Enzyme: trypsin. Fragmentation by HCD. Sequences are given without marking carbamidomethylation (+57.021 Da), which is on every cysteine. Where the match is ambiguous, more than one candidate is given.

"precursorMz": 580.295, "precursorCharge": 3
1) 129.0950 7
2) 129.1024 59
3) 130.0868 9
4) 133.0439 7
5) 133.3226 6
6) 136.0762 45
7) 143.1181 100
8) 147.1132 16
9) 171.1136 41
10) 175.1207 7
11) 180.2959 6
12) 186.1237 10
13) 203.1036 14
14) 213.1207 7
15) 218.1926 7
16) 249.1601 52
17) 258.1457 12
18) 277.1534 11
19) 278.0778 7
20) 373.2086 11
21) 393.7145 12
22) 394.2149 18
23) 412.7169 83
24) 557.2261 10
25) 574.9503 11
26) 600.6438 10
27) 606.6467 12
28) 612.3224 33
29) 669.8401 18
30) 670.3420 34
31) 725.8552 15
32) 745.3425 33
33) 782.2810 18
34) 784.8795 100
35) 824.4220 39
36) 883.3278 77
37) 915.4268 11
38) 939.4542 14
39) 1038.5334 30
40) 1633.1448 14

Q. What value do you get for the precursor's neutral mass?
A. Result 1737.863 Da; calc: (m/z − 1.00728) × 3.

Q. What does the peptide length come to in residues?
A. 15 amino acid residues.

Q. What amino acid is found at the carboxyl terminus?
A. That is lysine (K).

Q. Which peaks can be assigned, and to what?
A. 147.1132 y1 | 824.4220 y6 | 412.7169 y6 2+ | 939.4542 y7 | 1038.5334 y8 | 612.3224 y10 2+ | 669.8401 y11 2+ | 784.8795 y13 2+ | 171.1136 b2 | 915.4268 b9 | 129.1024 y1-H2O | 130.0868 y1-NH3 | 258.1457 y2-NH3 | 725.8552 y12-NH3 2+ | 143.1181 a2 | 186.1237 internal-GK | 136.0762 immonium Y

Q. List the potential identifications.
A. AVTEDGKVDYRTEQK
How sure: 0.99
Not ruled out: -